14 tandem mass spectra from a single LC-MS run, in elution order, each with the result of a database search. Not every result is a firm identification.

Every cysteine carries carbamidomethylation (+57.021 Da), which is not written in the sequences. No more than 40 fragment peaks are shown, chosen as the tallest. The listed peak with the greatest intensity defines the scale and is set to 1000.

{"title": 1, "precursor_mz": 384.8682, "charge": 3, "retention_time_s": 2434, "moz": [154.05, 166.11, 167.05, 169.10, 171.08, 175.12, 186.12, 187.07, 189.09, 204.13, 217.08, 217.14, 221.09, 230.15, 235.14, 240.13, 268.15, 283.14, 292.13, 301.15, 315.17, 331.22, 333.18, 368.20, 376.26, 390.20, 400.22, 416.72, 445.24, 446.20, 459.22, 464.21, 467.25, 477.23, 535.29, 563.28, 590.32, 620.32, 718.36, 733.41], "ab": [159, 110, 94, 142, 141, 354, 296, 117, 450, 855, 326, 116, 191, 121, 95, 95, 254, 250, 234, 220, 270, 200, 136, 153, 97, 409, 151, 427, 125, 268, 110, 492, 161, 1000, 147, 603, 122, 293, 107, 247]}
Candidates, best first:
  DGKYVLSGEGK (99%)
Backbone bonds with an ion: 7 of 10; Stretches of unproven order: D1-K3, G10-K11
Assigned peaks: y2-18 186.12, internal GE 187.07, y2 204.13, b3-18 283.14, b3 301.15, y3-18 315.17, y3 333.18, y4 390.20, b4-18 446.20, y5-18 459.22, b4 464.21, y5 477.23, a5 535.29, b5 563.28, y6 590.32
Probable second peptide in the scan: YGAMIDETKK (3+), giving b2 221.09, b3 292.13, y3 376.26, y5 620.32, y6 733.41

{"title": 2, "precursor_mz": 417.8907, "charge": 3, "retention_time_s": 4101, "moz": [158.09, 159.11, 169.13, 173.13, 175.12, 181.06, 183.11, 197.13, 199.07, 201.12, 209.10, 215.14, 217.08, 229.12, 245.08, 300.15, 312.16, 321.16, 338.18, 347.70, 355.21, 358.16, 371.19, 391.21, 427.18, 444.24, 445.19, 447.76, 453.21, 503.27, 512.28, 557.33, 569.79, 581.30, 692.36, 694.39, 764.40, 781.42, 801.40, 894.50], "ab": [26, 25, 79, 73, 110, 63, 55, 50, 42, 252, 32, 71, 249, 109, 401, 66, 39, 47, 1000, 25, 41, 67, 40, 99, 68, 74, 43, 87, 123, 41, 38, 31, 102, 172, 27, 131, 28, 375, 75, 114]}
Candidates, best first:
  IDELSLKDYR (99%)
Backbone bonds with an ion: 9 of 9; Stretches of unproven order: none
Assigned peaks: y1-17 158.09, y1 175.12, a2 201.12, internal DE-28 217.08, b2 229.12, internal DE 245.08, y2-17 321.16, y2 338.18, y5^2+ 347.70, b3 358.16, y6^2+ 391.21, internal SLKD 444.24, internal DELS 445.19, y7^2+ 447.76, y3 453.21, y8-18^2+ 503.27, y8^2+ 512.28, y9^2+ 569.79, y4 581.30, y5 694.39, y6-17 764.40, y6 781.42, y7 894.50

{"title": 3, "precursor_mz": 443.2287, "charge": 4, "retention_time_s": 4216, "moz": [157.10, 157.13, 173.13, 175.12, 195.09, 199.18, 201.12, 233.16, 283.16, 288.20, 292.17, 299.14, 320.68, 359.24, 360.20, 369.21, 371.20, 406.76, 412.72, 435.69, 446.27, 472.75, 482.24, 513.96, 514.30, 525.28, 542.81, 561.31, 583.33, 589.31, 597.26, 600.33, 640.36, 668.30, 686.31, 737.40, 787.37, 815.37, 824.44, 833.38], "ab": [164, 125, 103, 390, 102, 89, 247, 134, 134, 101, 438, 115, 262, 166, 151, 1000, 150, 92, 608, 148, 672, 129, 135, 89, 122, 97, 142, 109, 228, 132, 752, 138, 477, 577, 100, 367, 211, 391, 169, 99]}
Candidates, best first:
  EDVRDAFISPGHSAIR (99%)
Backbone bonds with an ion: 10 of 15; Stretches of unproven order: E1-A6
Assigned peaks: internal IS-28 173.13, y1 175.12, internal GH 195.09, internal IS 201.12, y5-18^2+ 283.16, y2 288.20, y5^2+ 292.17, b5-18^2+ 299.14, y6^2+ 320.68, y3 359.24, y7-18^2+ 360.20, y7^2+ 369.21, internal DVR 371.20, y8^2+ 412.72, y4 446.27, b4-18 482.24, y5 583.33, b5-18 597.26, b6-18 668.30, b6 686.31, y7 737.40, b7-18 815.37, y8 824.44, b7 833.38

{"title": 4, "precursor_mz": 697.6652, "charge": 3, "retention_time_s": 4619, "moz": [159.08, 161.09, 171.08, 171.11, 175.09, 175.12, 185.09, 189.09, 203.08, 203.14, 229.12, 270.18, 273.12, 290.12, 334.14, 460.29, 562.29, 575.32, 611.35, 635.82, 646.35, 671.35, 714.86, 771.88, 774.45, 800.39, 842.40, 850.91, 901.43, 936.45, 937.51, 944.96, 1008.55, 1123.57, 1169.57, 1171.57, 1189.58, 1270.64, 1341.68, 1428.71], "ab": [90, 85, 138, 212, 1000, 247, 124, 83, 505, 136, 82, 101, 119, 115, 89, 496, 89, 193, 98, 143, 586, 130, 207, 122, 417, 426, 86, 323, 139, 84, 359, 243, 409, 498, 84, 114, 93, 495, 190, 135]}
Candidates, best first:
  AMSTTGNSAFDAYKADTLAR (99%)
Backbone bonds with an ion: 16 of 19; Stretches of unproven order: A1-M2, T17-A19
Assigned peaks: internal TG 159.08, internal ST-28 161.09, internal ST-18 171.08, a2 175.09, y1 175.12, internal ST 189.09, b2 203.08, internal TGN 273.12, b3 290.12, internal AFD 334.14, y4 460.29, y10^2+ 562.29, y5 575.32, y11^2+ 635.82, y6 646.35, y12^2+ 671.35, y13^2+ 714.86, y14^2+ 771.88, y7 774.45, y15^2+ 800.39, y16-17^2+ 842.40, y16^2+ 850.91, y17^2+ 901.43, y18-17^2+ 936.45, y8 937.51, y18^2+ 944.96, y9 1008.55, y10 1123.57, y11 1270.64, y12 1341.68, y13 1428.71

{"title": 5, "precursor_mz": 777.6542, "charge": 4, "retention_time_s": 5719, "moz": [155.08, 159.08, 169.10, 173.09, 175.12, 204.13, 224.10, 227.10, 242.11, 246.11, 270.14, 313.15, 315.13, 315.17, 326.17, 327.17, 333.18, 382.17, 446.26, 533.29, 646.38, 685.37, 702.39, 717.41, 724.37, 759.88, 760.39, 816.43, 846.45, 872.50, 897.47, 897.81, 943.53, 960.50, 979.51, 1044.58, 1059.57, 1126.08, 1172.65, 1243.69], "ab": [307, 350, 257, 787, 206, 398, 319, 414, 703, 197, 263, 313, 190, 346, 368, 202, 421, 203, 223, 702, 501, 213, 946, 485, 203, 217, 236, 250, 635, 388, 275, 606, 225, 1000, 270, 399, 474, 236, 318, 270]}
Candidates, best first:
  ATSASPATGLASQHKAQQEALVNEALSIEGK (90%)
Backbone bonds with an ion: 14 of 30; Stretches of unproven order: A1-T2, S3-S5, P6-L10, A11-E19, G30-K31
Assigned peaks: b2-18 155.08, internal SA 159.08, internal PA 169.10, b2 173.09, y2 204.13, b3-18 242.11, internal SAS 246.11, internal PAT 270.14, b4-18 313.15, internal NEA 315.13, y3-18 315.17, internal ASPA 327.17, y3 333.18, y4 446.26, y5 533.29, y6 646.38, y7 717.41, y8 846.45, y26^3+ 897.47, y26^3+ iso1 897.81, y9 960.50, y10 1059.57, y21^2+ 1126.08, y11 1172.65, y12 1243.69

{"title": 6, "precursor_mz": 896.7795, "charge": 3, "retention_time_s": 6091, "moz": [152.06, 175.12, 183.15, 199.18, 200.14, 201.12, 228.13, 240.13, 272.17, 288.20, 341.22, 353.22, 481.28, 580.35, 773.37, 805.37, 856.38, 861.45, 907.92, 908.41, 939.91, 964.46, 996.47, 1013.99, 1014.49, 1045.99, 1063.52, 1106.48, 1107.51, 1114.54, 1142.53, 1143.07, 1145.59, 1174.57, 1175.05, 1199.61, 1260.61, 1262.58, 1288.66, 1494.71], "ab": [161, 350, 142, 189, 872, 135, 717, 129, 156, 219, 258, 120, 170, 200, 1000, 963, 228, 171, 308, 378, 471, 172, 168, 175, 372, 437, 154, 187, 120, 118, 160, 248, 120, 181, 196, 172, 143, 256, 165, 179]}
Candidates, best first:
  NILGTVVLPGDPEYDTDRM[Oxidation]LSNPR (90%)
Backbone bonds with an ion: 8 of 23; Stretches of unproven order: N1-I2, G4-V6, P9-D11, P12-N22
Assigned peaks: y1 175.12, a2 200.14, internal TV 201.12, b2 228.13, y2 272.17, b3 341.22, b5-18 481.28, b6-18 580.35, y13-64^2+ 773.37, y13^2+ 805.37, y16-64^2+ 907.92, y16-64^2+ iso1 908.41, y16^2+ 939.91, y17-64^2+ 964.46, y17^2+ 996.47, y18-64^2+ 1013.99, y18-64^2+ iso1 1014.49, y18^2+ 1045.99, b21-18^2+ 1143.07, y21^2+ 1174.57

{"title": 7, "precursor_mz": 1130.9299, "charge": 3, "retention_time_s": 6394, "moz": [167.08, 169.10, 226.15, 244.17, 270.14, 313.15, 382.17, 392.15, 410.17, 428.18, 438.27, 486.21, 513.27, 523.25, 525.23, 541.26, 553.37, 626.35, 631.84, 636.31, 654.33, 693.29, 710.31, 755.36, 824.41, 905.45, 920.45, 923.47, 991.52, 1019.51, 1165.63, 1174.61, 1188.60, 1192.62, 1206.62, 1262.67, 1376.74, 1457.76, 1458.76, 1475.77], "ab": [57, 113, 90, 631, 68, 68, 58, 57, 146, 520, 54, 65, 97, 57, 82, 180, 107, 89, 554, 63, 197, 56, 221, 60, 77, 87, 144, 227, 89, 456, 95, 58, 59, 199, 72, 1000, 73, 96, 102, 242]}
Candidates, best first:
  LGVPAPATSEPATPSVPAGSDLLPPSAGDNAPLVPK (60%)
Assigned peaks: internal PA 169.10, y2-18 226.15, y2 244.17, internal PAT 270.14, internal PAGS 313.15, internal PAGSD 428.18, b5 438.27, internal PPSAGD 525.23, internal PAGSDL 541.26, y5 553.37, y13^2+ 631.84, y12 1165.63, b13-18 1174.61, b13 1192.62, y13 1262.67, b16-18 1457.76, b16-18 iso1 1458.76, b16 1475.77

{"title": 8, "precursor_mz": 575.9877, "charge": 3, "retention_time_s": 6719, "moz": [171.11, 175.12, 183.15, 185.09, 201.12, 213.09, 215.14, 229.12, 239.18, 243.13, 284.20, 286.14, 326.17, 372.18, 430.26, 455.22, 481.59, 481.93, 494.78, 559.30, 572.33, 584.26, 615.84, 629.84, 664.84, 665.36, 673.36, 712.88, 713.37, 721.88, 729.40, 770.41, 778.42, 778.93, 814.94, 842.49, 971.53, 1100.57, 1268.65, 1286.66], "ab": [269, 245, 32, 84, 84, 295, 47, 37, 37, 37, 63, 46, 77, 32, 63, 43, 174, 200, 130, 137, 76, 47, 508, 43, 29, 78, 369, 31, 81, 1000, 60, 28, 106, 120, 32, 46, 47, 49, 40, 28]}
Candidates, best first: unidentified

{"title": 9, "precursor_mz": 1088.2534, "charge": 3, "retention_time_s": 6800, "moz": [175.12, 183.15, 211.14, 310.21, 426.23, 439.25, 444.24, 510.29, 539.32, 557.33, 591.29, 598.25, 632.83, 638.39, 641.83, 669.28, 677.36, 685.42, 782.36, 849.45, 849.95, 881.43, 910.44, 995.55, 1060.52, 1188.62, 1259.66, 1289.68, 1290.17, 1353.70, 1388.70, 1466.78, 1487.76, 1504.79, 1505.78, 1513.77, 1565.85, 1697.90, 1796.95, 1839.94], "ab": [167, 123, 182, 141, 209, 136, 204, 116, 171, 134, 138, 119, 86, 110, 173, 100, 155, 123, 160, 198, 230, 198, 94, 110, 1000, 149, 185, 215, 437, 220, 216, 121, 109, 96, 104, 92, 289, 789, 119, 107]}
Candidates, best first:
  LGTTALKPGAEGADAIVPLVEAKPIMQPFGDR (90%)
Backbone bonds with an ion: 14 of 31; Stretches of unproven order: L1-A5, P8-D14, P18-L19, P24-Q27, P28-D31
Assigned peaks: y1 175.12, internal PL-28 183.15, internal PL 211.14, internal IVP 310.21, b5-18 426.23, internal PLVE 439.25, b5 444.24, internal PLVEA 510.29, b6-18 539.32, b6 557.33, y5 591.29, b14-18^2+ 632.83, internal PLVEAK 638.39, b14^2+ 641.83, b15^2+ 677.36, b7 685.42, y15^2+ 849.45, y15^2+ iso1 849.95, y9 1060.52, y10 1188.62, y11 1259.66, y25^2+ 1289.68, b15 1353.70, y12 1388.70, b16 1466.78, y13 1487.76, b17 1565.85, y15 1697.90, y16 1796.95

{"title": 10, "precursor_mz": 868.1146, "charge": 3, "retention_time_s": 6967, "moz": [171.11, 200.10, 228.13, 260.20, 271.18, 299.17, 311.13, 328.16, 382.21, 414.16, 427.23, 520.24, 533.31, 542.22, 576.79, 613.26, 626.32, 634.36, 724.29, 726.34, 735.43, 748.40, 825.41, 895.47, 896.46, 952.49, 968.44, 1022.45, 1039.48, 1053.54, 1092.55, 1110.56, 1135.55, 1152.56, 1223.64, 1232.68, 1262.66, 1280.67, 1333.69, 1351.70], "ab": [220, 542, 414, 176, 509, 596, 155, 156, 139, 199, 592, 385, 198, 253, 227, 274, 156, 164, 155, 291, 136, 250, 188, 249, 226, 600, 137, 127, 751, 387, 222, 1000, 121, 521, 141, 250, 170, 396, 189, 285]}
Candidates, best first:
  AGAVQPSNDQALVAGLGTGFNTCLLK (99%)
Backbone bonds with an ion: 17 of 25; Stretches of unproven order: A1-A3, P6-Q10, C23-L24, L25-K26
Assigned peaks: internal AV 171.11, b3 200.10, internal VQ 228.13, y2 260.20, a4 271.18, b4 299.17, internal PSND 414.16, b5 427.23, y4 533.31, internal PSNDQ 542.22, internal PSNDQA 613.26, y5 634.36, y6 748.40, y7 895.47, y8 952.49, b10 968.44, b11-17 1022.45, b11 1039.48, y9 1053.54, y10-18 1092.55, y10 1110.56, b12-17 1135.55, b12 1152.56, y11 1223.64, y12-18 1262.66, y12 1280.67, y13-18 1333.69, y13 1351.70

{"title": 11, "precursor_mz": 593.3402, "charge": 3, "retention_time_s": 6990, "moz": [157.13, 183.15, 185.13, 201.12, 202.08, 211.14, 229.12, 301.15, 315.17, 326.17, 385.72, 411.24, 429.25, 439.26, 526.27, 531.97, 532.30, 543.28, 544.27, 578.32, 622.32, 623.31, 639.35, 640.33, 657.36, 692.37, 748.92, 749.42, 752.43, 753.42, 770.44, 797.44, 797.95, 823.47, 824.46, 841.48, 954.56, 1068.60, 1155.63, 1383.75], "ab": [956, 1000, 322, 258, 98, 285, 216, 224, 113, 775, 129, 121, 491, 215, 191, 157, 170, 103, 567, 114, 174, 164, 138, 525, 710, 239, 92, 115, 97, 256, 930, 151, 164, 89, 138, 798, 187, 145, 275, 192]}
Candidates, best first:
  IAPILQPGAQLDLSWR (60%)
Assigned peaks: a2 157.13, b2 185.13, y14^3+ 531.97, y14^3+ iso1 532.30, y12^2+ 692.37, y13^2+ 748.92, y13^2+ iso1 749.42, y14^2+ 797.44, y14^2+ iso1 797.95, y15-17^2+ 824.46, y12 1383.75

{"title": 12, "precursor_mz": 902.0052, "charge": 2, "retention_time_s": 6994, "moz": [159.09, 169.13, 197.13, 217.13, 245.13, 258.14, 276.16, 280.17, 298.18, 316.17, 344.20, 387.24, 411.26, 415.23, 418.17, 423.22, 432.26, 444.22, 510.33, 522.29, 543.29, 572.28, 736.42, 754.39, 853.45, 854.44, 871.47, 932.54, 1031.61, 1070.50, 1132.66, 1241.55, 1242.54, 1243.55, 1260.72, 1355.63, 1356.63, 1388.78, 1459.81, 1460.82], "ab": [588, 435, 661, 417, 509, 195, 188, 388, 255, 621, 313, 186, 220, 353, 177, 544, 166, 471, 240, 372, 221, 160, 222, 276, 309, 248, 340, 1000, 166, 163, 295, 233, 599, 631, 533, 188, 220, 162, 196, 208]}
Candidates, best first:
  VPFAQGATVPVTLVFEK (99%)
Backbone bonds with an ion: 11 of 16; Stretches of unproven order: V1-P2, G6-A7, P10-V11, T12-L13, E16-K17
Assigned peaks: a2 169.13, b2 197.13, internal PF-28 217.13, internal PF 245.13, y2-18 258.14, y2 276.16, internal TVP-18 280.17, internal TVP 298.18, internal PFA 316.17, b3 344.20, a4 387.24, internal PVTL 411.26, b4 415.23, y3 423.22, internal PFAQ 444.22, internal PVTLV 510.33, y4 522.29, b5 543.29, internal PFAQGA 572.28, y6 736.42, b8-18 754.39, b9-18 853.45, b9-17 854.44, b9 871.47, y8 932.54, y9 1031.61, y10 1132.66, y12 1260.72, y13 1388.78, y14 1459.81, y14 iso1 1460.82

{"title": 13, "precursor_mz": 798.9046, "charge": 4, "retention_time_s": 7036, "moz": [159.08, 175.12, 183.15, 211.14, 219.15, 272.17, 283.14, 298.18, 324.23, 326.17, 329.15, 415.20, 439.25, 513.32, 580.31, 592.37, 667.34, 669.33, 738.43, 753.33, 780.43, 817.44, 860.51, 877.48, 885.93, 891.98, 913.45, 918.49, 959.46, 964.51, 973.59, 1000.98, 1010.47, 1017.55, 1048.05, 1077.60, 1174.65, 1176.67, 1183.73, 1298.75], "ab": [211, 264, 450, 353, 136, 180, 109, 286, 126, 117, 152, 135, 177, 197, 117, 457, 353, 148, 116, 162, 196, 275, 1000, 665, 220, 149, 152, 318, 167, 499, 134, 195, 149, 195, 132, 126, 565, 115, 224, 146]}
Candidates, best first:
  TGSTIYDQHLDRTPANFTPLSPLSYIER (90%)
Backbone bonds with an ion: 11 of 27; Stretches of unproven order: T1-G2, S3-N16, Y25-E27
Assigned peaks: b2 159.08, y1 175.12, internal PAN 283.14, internal PLS 298.18, b4-18 329.15, y7^2+ 439.25, y4 580.31, y5 667.34, y6 780.43, y7 877.48, b16^2+ 885.93, b17^2+ 959.46, y8 964.51, b18-18^2+ 1000.98, y9 1077.60, y10 1174.65

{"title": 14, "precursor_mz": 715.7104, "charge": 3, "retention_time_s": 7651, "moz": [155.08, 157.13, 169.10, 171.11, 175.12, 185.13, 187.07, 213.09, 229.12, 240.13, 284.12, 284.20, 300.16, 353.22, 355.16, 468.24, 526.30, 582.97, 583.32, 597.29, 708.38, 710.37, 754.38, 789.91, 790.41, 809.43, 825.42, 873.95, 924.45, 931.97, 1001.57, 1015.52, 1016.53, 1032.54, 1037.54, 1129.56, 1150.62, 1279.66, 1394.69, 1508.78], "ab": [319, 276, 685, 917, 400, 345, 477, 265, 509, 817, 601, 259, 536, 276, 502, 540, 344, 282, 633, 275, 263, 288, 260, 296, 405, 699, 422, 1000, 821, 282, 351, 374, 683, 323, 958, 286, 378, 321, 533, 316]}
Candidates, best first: no reliable match

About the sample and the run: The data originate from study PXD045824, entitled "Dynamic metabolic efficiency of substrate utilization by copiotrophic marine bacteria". Species in the dataset: Alteromonas macleodii and Ruegeria pomeroyi DSS-3. Two copiotrophic marine bacteria, Ruegeria pomeroyi DSS-3 and Alteromonas macleodii MIT1002, were grown in batch culture on glucose, acetate, or both at equal carbon equivalents. Growth, uptake, respiration and gene and protein expression were followed through the growth cycle to understand determinants of bacterial growth and carbon use efficiency. Proteomes of biological triplicates were measured by label-free LC-MS/MS. Sample conditions: strain: DSS-3; material: cells; medium: glucose + acetate. The proteins were cleaved with trypsin. Instrument: Orbitrap Fusion.